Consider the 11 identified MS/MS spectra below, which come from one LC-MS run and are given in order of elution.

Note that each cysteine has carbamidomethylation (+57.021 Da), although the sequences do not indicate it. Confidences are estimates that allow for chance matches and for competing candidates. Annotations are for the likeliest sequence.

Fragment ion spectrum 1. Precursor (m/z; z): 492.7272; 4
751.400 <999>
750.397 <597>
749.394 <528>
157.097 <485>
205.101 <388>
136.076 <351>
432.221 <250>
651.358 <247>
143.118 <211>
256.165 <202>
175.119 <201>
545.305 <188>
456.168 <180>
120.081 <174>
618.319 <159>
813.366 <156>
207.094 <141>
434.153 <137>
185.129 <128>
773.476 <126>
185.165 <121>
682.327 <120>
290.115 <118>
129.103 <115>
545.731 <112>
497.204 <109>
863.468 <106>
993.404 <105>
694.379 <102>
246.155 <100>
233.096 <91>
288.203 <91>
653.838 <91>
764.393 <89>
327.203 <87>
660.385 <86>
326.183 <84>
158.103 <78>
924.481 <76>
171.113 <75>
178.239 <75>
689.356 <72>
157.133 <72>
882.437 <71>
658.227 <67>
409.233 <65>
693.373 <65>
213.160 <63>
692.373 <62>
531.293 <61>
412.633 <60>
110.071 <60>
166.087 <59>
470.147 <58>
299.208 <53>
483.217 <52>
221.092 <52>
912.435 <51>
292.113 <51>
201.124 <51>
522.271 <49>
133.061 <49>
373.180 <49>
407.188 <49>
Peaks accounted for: 110.071 is imm(H), 120.081 is imm(F), 136.076 is imm(Y), 175.119 is y(1), 246.155 is y(2), 432.221 is y(4), 497.204 is b(7)^2+, 531.293 is y(5), 545.731 is b(8)^2+, 618.319 is y(6), 993.404 is b(7)
Sequences that fit:
1. YMHHYNFPPYSVGEAR - fairly confident, 90%
Modifications: none | Mass error: +0.6 ppm | Cleavages seen: 7 of 15

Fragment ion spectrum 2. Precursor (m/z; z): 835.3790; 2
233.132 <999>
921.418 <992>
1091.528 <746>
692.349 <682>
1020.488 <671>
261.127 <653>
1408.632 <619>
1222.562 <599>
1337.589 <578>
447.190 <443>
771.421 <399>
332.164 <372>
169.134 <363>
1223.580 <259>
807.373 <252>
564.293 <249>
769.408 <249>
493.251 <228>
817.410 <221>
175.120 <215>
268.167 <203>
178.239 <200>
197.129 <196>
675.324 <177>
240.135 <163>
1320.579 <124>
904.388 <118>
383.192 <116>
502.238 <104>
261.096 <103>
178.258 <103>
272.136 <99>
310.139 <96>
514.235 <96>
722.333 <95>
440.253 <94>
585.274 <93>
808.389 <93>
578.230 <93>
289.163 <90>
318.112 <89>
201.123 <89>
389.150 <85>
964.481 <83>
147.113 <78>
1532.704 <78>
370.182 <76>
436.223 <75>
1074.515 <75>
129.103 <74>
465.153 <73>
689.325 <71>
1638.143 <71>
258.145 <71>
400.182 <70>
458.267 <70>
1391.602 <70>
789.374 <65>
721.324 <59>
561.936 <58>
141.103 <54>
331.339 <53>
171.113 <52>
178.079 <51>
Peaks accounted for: 171.113 is internal AV, 175.120 is y(1), 197.129 is b(2)-64, 233.132 is a(2), 261.127 is b(2), 268.167 is b(3)-64, 272.136 is y(2)-17, 289.163 is y(2), 318.112 is internal ADM, 332.164 is b(3), 383.192 is b(4)-64, 389.150 is internal ADMA, 400.182 is internal AVND, 436.223 is y(3), 447.190 is b(4), 493.251 is y(4), 502.238 is y(9)-17^2+, 514.235 is b(5)-64, 564.293 is y(5), 578.230 is b(5), 585.274 is b(6)-64, 675.324 is y(6)-17, 692.349 is y(6), 789.374 is y(7)-18, 807.373 is y(7), 904.388 is y(8)-17, 921.418 is y(8), 1020.488 is y(9), 1091.528 is y(10), 1222.562 is y(11), 1320.579 is y(12)-17, 1337.589 is y(12), 1391.602 is y(13)-17, 1408.632 is y(13)
Sequences that fit:
1. M[+15.9949]LADMAVNDQAGFNR selected as M+1 - confident, 99%
Modifications: oxidation on M1 | Cleavages seen: 13 of 14 | Species: Moorella thermoacetica

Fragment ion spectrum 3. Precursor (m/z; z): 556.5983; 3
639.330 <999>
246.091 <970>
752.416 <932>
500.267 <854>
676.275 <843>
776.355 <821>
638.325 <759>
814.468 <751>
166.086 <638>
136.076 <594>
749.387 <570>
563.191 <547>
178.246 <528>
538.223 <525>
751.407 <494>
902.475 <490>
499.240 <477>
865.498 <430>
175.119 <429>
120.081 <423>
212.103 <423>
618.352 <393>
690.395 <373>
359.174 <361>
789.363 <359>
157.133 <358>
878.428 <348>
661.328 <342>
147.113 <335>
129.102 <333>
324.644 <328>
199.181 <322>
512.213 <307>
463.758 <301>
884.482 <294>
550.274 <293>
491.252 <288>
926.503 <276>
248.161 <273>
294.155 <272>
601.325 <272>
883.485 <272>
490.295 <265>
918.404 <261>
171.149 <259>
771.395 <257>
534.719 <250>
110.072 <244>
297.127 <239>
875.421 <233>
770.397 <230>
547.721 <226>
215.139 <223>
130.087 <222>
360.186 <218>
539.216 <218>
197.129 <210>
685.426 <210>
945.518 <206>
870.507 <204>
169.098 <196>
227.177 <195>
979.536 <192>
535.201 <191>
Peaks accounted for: 110.072 is imm(H), 129.102 is y(1)-18, 130.087 is y(1)-17, 136.076 is imm(Y), 147.113 is y(1), 248.161 is y(2), 535.201 is a(4), 563.191 is b(4), 601.325 is y(5)-17, 618.352 is y(5), 676.275 is b(5), 749.387 is y(6), 789.363 is b(6), 878.428 is y(7), 918.404 is b(7)
Sequences that fit:
1. M[+15.9949]DHYILEMQEITK selected as M+1 - confident, 98%
Modifications: oxidation on M1 | Cleavages seen: 7 of 12 | Species: Moorella thermoacetica

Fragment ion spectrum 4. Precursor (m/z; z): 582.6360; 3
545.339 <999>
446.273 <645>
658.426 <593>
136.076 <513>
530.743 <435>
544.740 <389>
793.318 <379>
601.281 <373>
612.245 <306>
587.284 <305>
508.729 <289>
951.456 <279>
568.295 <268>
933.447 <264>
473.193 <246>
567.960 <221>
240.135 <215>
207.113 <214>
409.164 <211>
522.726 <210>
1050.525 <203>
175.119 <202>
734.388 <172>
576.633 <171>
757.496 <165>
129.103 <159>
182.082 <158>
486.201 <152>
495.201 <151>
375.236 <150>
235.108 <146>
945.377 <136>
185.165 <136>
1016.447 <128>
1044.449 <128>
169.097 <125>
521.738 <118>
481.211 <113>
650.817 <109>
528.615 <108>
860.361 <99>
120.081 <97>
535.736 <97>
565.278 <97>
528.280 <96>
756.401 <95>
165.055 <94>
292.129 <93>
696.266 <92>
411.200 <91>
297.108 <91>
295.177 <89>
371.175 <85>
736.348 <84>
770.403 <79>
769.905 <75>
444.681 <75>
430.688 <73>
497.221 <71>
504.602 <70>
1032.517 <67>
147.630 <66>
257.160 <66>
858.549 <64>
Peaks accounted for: 120.081 is imm(F), 136.076 is imm(Y), 175.119 is y(1), 207.113 is a(2), 235.108 is b(2), 257.160 is y(2)-17, 292.129 is b(3), 375.236 is y(3), 409.164 is b(7)^2+, 444.681 is b(8)^2+, 446.273 is y(4), 486.201 is b(9)-18^2+, 495.201 is b(9)^2+, 504.602 is y(14)^3+, 528.280 is y(15)^3+, 528.615 is y(15)^3+ isotope, 535.736 is b(10)-18^2+, 544.740 is b(10)^2+, 545.339 is y(5), 576.633 is prec-18^3+, 601.281 is b(11)^2+, 650.817 is b(12)^2+, 658.426 is y(6), 756.401 is y(14)^2+, 757.496 is y(7), 858.549 is y(8)
Sequences that fit:
1. YAGFKPDATVIVATVR with a calcium ion in place of two protons (+37.947 Da) (unlocalised) - fairly confident, 90%

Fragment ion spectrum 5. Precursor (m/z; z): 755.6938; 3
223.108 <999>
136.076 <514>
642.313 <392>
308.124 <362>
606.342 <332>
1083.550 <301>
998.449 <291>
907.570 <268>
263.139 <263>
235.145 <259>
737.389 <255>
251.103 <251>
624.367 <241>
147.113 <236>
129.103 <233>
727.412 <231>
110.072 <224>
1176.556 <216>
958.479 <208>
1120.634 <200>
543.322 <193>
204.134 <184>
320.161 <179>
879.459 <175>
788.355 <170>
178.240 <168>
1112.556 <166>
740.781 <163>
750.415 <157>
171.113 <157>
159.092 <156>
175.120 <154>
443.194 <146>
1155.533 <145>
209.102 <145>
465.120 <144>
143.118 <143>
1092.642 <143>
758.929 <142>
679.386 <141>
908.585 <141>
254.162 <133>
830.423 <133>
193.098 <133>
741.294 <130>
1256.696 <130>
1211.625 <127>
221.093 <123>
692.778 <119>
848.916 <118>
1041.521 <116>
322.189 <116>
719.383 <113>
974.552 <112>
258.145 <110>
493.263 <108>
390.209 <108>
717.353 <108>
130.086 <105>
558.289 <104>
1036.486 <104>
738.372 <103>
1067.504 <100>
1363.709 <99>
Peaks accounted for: 110.072 is imm(H), 129.103 is y(1)-18, 130.086 is y(1)-17, 136.076 is imm(Y), 147.113 is y(1), 223.108 is a(2), 251.103 is b(2), 258.145 is internal VAS, 308.124 is b(3), 320.161 is internal GYV, 717.353 is y(14)^2+, 830.423 is y(7), 958.479 is y(9), 1041.521 is y(10)-64, 1112.556 is y(11)-64, 1176.556 is y(11), 1211.625 is y(12)-64
Sequences that fit:
1. SYGYVYVASVAM[+15.9949]GASHSQLMK - fairly confident, 90%
Modifications: oxidation on M12 | Mass error: -0.4 ppm | Cleavages seen: 7 of 20 | Species: Moorella thermoacetica

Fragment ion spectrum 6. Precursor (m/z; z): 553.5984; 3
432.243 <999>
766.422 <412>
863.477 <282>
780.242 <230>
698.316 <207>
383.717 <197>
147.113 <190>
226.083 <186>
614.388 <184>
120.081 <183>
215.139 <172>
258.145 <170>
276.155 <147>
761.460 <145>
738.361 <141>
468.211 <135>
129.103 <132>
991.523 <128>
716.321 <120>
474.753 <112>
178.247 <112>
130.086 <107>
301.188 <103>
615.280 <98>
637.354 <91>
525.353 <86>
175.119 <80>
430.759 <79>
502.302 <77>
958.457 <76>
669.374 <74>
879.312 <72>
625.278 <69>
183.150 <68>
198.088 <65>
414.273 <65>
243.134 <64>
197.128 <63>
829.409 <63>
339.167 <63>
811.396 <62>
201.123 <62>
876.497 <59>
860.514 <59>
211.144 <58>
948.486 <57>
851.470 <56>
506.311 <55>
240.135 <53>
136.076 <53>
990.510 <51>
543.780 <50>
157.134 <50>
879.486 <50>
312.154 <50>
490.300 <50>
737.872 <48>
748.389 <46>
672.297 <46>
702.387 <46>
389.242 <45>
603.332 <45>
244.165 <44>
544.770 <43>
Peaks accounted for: 120.081 is imm(F), 129.103 is y(1)-18, 130.086 is y(1)-17, 147.113 is y(1), 244.165 is y(2), 301.188 is y(3), 414.273 is y(4), 430.759 is y(8)^2+, 614.388 is y(6), 761.460 is y(7), 780.242 is b(7)-18, 860.514 is y(8), 879.312 is b(8)-18
Sequences that fit:
1. EDGHEDDVFSLIGPK selected as M+1 - confident, 99%
Modifications: none | Cleavages seen: 7 of 14

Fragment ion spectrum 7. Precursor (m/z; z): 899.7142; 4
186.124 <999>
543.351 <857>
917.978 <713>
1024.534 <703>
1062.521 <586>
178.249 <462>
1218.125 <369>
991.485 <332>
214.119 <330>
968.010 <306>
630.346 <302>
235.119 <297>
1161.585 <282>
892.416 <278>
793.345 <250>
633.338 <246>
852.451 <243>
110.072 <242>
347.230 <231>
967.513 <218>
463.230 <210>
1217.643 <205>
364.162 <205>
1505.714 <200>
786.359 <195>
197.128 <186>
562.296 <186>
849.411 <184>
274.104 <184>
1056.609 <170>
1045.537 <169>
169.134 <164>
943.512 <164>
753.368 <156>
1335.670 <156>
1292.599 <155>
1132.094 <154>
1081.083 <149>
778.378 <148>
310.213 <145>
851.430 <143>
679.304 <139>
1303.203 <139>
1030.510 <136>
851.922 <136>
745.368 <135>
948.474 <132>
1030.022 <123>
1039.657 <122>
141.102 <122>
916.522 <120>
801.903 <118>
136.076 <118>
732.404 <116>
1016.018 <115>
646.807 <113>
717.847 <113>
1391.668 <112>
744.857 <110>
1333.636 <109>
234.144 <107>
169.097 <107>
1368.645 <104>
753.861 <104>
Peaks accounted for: 110.072 is imm(H), 169.134 is internal PV-28, 186.124 is a(2), 197.128 is internal PV, 214.119 is b(2), 234.144 is y(2), 235.119 is internal PH, 274.104 is internal GDT, 310.213 is internal PVL, 347.230 is y(3), 364.162 is internal PHE, 463.230 is internal PHEV, 543.351 is y(5), 562.296 is internal PHEVV, 633.338 is internal PHEVVA, 717.847 is b(14)^2+, 793.345 is b(7), 852.451 is y(15)^2+, 892.416 is b(8), 917.978 is y(16)^2+, 967.513 is y(17)^2+, 968.010 is y(17)^2+ isotope, 991.485 is b(9), 1016.018 is y(18)-17^2+, 1024.534 is y(18)^2+, 1062.521 is b(10), 1081.083 is y(19)^2+, 1161.585 is b(11), 1333.636 is b(13)
Sequences that fit:
1. NVTDPHEVVAVGDTINVMVLRPENEEGHPVLSK selected as M+1 - confident, 98%
Modifications: none | Cleavages seen: 15 of 32

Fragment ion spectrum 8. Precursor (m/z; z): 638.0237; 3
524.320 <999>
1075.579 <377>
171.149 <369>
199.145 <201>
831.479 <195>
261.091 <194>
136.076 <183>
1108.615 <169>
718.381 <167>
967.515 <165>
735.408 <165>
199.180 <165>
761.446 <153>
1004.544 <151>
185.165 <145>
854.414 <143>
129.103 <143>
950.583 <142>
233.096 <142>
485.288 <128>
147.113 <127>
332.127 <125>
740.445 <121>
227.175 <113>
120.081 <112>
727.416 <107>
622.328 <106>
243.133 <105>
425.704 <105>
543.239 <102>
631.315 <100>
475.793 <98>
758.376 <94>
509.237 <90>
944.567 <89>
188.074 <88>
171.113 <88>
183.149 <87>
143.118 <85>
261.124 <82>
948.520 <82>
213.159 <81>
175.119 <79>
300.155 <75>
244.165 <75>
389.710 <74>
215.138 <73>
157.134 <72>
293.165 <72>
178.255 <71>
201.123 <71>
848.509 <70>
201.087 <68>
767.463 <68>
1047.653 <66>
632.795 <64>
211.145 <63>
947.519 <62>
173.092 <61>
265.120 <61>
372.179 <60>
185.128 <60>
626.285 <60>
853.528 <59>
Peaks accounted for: 129.103 is y(1)-18, 147.113 is y(1), 173.092 is a(2), 201.087 is b(2), 244.165 is y(2), 718.381 is y(6), 767.463 is y(7)-64, 831.479 is y(7), 854.414 is b(8), 944.567 is y(8), 967.515 is b(9)
Sequences that fit:
1. AEAEKPDLIILDVM[+15.9949]LPK selected as M+1 - fairly confident, 85%
Modifications: oxidation on M14 | Cleavages seen: 7 of 16 | Species: Moorella thermoacetica

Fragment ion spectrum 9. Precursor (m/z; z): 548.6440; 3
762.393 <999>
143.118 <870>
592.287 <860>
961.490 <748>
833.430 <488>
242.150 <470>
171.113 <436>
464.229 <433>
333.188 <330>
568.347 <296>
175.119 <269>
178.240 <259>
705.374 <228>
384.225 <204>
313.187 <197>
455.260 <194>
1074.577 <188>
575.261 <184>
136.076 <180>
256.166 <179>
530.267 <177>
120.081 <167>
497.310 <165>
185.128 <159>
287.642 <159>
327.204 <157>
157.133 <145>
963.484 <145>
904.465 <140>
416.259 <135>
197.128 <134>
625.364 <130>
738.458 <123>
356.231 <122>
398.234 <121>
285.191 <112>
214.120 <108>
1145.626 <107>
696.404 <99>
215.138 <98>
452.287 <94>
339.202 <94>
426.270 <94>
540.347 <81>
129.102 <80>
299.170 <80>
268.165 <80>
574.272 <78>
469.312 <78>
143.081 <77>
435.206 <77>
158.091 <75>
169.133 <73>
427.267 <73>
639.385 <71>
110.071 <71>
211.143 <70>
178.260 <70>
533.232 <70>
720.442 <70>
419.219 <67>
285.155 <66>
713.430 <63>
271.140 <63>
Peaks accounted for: 143.081 is internal AA, 143.118 is a(2), 157.133 is internal LA-28, 158.091 is y(1)-17, 171.113 is b(2), 175.119 is y(1), 185.128 is internal LA, 214.120 is internal AAA, 242.150 is b(3), 256.166 is internal LAA, 285.191 is a(4), 287.642 is y(5)-18^2+, 299.170 is internal GIQ, 313.187 is b(4), 327.204 is internal LAAA, 333.188 is y(3), 356.231 is a(5), 384.225 is b(5), 464.229 is y(4), 469.312 is a(6), 497.310 is b(6), 540.347 is a(7), 568.347 is b(7), 574.272 is y(5)-18, 575.261 is y(5)-17, 592.287 is y(5), 705.374 is y(6), 720.442 is b(9)-18, 738.458 is b(9), 762.393 is y(7), 833.430 is y(8), 904.465 is y(9), 961.490 is y(10), 1074.577 is y(11)
Sequences that fit:
1. GLAAALALGAAGIQMGTR selected as M+2 - confident, 99%
Modifications: none | Cleavages seen: 15 of 17

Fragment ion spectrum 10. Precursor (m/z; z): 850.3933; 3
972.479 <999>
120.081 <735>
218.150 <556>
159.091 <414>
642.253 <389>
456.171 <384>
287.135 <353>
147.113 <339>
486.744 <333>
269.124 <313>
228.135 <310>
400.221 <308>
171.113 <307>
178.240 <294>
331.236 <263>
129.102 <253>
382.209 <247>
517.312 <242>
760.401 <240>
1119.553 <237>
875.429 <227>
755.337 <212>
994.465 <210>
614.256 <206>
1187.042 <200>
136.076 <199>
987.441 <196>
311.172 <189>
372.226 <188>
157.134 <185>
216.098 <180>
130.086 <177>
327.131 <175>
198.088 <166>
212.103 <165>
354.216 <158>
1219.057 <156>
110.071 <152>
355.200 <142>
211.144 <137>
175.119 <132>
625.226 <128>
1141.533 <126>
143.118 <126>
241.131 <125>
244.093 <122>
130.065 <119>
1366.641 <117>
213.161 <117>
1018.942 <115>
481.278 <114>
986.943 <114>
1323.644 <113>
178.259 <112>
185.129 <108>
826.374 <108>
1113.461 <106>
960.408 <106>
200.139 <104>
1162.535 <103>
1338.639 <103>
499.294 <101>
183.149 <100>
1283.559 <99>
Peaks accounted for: 120.081 is imm(F), 129.102 is y(1)-18, 130.086 is y(1)-17, 143.118 is a(2), 147.113 is y(1), 157.134 is internal AL-28, 159.091 is imm(W), 171.113 is b(2), 185.129 is internal AL, 198.088 is internal GGT-18, 200.139 is a(3), 213.161 is internal LV, 216.098 is internal GGT, 218.150 is y(2), 228.135 is b(3), 244.093 is internal NE, 287.135 is internal GGTA, 311.172 is b(4)-18, 327.131 is internal PDN, 331.236 is y(3), 372.226 is a(5), 382.209 is b(5)-18, 400.221 is b(5), 456.171 is internal PDNE, 486.744 is y(8)^2+, 517.312 is y(4), 642.253 is internal PDNEW, 755.337 is internal PDNEWI, 760.401 is y(6), 875.429 is y(7), 960.408 is y(16)-18^2+, 972.479 is y(8), 986.943 is y(17)-64^2+, 987.441 is y(17)-64^2+ isotope, 1018.942 is y(17)^2+, 1119.553 is y(9), 1162.535 is b(12)-64, 1283.559 is b(13), 1323.644 is y(11)
Sequences that fit:
1. IGGTALVENSM[+15.9949]DGFFPDNEWIAK, carrying a sodium ion in place of a proton (+21.982 Da) at an undetermined site - fairly confident, 90%
Species: Moorella thermoacetica

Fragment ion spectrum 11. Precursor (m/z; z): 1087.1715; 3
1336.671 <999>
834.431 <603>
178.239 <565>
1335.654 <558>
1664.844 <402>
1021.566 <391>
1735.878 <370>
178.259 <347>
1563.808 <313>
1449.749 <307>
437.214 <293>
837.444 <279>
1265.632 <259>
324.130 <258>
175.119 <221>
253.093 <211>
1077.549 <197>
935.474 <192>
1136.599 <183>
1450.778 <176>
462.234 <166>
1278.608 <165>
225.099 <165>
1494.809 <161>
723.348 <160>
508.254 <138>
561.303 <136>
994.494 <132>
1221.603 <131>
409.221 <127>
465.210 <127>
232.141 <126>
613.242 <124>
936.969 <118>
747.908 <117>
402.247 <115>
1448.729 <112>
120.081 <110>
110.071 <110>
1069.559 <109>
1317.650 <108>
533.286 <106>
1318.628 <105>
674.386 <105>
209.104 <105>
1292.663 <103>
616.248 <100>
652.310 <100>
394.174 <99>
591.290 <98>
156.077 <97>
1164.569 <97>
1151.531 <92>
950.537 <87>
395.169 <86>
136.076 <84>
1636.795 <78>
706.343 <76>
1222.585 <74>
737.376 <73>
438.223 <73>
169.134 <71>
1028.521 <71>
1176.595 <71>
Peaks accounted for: 110.071 is imm(H), 120.081 is imm(F), 175.119 is y(1), 225.099 is a(2), 232.141 is y(2), 253.093 is b(2), 324.130 is b(3), 402.247 is y(4), 533.286 is y(5), 613.242 is b(6), 616.248 is b(12)-18^2+, 737.376 is y(7), 834.431 is y(8), 935.474 is y(9), 1221.603 is y(12), 1222.585 is y(25)-17^2+, 1317.650 is y(14)-18, 1318.628 is y(14)-17, 1335.654 is y(14), 1448.729 is y(15), 1636.795 is y(17)
Sequences that fit:
1. DHAGMTPSGM[+15.9949]TFSTLAGMIGGGTQTPGFMGIGR selected as M+2 - fairly confident, 90%
Modifications: oxidation on M10 | Cleavages seen: 14 of 32 | Species: Moorella thermoacetica

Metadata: The sample is from Moorella thermoacetica ATCC 39073. Recorded for this sample: strain: ATCC 39073. Protein cleavage by trypsin. Recorded with HCD fragmentation (instrument: Orbitrap Fusion Lumos).